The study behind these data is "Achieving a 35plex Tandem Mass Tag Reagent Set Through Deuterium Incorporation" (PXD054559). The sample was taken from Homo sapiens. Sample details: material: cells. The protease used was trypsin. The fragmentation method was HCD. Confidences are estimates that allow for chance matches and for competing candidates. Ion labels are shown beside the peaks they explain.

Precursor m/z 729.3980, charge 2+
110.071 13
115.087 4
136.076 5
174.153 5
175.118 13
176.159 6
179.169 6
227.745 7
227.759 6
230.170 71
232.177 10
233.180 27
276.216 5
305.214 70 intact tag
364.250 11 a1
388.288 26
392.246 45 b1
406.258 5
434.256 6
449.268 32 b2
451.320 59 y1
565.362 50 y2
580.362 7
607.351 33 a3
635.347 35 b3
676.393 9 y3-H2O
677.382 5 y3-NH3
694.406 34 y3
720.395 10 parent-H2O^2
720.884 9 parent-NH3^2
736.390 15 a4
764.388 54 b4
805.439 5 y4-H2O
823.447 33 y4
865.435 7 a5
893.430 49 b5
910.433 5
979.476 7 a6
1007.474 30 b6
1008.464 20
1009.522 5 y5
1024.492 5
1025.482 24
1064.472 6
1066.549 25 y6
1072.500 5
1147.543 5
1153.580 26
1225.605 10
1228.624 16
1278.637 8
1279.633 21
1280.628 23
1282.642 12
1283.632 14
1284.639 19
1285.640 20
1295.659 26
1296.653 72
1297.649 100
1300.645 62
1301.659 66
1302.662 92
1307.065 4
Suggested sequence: [TMTpro]-SGWEENK[TMTpro] (prob. 99%)
Calculated monoisotopic mass: 1456.7807 Da | Mass error: +0.5 ppm | Explained intensity: 42% | Cleavages seen: 6 of 6 | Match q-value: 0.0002 | Protein: Pre-mRNA cleavage complex 2 protein Pcf11 (PCF11, O94913) | Protein's organism: Homo sapiens | Observed mass: 1456.781 Da